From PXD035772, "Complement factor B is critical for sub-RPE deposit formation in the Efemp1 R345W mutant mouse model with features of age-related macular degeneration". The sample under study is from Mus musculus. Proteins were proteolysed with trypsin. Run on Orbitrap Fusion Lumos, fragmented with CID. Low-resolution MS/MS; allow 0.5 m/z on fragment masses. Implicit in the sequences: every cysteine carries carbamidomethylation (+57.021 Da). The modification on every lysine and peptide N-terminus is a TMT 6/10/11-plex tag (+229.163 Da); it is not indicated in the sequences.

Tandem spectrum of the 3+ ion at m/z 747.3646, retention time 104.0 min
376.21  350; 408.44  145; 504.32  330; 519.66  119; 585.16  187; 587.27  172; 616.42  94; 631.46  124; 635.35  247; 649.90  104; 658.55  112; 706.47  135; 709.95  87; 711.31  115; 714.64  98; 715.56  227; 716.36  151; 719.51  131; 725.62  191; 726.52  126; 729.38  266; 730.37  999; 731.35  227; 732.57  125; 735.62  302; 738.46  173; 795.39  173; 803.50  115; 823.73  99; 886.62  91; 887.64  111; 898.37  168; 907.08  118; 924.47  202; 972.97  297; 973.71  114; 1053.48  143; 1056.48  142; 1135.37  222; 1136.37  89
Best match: QSADVPAGTMEECMQK 0.99
Precursor mass error: +1.4 ppm; Share of listed intensity explained: 43%; Cleavages seen: 8 of 15; Protein: DnaJ homolog subfamily C member 24 (Dnajc24, Q91ZF0); Protein positions: 42-57
Peak identities: 376.21 = y1 | 504.32 = y2 | 635.35 = y3 | 649.90 = b11-H2O²⁺ | 730.37 = b5 | 731.35 = b5 iso1 | 795.39 = y4 | 803.50 = b13²⁺ | 898.37 = b7 or y14²⁺ | 924.47 = y5 | 1053.48 = y6 | 1056.48 = b9